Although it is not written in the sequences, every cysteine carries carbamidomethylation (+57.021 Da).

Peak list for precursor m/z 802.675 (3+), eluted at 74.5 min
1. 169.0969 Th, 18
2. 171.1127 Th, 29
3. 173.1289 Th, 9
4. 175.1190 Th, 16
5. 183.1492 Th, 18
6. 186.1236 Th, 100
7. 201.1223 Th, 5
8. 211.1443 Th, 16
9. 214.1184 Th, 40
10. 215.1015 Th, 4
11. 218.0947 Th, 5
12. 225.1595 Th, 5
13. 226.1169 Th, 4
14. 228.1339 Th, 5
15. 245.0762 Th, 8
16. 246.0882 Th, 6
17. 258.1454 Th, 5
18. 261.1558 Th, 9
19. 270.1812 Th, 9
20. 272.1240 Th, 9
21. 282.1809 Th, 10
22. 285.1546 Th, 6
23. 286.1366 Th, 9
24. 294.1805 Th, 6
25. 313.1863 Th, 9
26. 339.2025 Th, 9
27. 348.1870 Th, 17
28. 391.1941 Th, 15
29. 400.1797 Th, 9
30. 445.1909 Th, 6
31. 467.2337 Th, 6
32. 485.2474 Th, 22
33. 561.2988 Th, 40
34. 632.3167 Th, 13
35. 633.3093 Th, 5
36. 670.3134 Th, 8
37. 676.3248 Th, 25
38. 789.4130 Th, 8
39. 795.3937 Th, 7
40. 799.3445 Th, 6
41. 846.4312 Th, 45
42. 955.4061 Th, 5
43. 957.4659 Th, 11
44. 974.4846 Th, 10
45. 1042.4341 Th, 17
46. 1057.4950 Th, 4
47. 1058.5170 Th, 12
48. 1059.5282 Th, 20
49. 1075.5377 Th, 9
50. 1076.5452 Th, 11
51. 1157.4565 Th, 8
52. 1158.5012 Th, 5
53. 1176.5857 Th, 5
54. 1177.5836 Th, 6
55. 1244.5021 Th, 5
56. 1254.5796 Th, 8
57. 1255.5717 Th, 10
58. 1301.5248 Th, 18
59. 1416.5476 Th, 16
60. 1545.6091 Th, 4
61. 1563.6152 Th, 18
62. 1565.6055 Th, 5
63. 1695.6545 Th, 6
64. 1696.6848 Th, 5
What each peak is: {"186.1236": "a2", "214.1184": "b2", "261.1558": "y3", "272.1240": "int(VDG)", "285.1546": "int(GLN)", "313.1863": "b3", "348.1870": "y4", "400.1797": "int(DGLN)", "485.2474": "y5", "632.3167": "y6", "955.4061": "y8", "1042.4341": "y9", "1157.4565": "y10", "1244.5021": "y11", "1301.5248": "y12", "1416.5476": "y13", "1545.6091": "y14-18", "1563.6152": "y14"}
Possible identities: {"NVVDGLNMFDGSDSCYFHSGGK": 0.99}
PTMs: only the fixed ones | Molecular formula: C102H148N28O36S2 | Calculated mass: 2405.0052 Da | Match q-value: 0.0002 | Neutral mass: 2405.003 Da | Order not fixed by the main ion series: N1-V2, D4-M8, C15-Y16, G20-K22

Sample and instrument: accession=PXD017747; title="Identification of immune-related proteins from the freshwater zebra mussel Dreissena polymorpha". The sample under study is from Dreissena polymorpha. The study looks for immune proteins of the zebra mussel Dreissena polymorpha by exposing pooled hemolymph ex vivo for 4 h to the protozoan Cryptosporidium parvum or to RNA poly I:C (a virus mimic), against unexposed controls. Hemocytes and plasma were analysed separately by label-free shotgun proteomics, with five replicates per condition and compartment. Proteolysis: trypsin. The mass spectrometer was Q Exactive HF.